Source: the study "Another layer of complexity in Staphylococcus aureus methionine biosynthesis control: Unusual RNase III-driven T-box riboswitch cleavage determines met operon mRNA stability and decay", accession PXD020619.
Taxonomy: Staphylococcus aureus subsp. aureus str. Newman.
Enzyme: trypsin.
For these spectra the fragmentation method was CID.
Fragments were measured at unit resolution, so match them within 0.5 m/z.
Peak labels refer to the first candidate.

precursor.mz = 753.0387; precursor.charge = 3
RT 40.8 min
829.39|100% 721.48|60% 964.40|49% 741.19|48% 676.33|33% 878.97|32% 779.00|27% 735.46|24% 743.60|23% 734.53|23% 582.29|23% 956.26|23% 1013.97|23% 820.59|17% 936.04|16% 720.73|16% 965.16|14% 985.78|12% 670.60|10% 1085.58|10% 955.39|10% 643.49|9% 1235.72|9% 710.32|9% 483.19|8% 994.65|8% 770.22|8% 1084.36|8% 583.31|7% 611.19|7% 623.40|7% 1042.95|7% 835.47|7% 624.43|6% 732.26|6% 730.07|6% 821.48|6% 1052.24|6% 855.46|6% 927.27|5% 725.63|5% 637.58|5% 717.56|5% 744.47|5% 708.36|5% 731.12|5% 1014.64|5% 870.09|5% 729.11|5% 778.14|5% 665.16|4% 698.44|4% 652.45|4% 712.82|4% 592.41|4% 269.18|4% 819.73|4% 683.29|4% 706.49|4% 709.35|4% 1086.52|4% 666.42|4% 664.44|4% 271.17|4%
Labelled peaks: {"592.41": "y5", "643.49": "y17+++", "664.44": "y11++", "676.33": "y18+++", "683.29": "b7-H2O", "710.32": "y19+++", "721.48": "y6 or y12++", "779.00": "y13++", "820.59": "y14-H2O++", "829.39": "y14++", "835.47": "y7", "878.97": "y15++", "936.04": "y16++", "955.39": "y17-H2O++", "964.40": "y8", "994.65": "b18++", "1013.97": "y18++", "1052.24": "b19++"}
Putative peptide: ETVGNVTDNK[+8.0142]NLENEGK[+8.0142]EDK[+8.0142] (99%)
Modified residues: a heavy SILAC label on K10, a heavy SILAC label on K17 and a heavy SILAC label on K20
Molecular formula: C72[13C]18H149N21[15N]6O39
Monoisotopic mass: 2256.0932 Da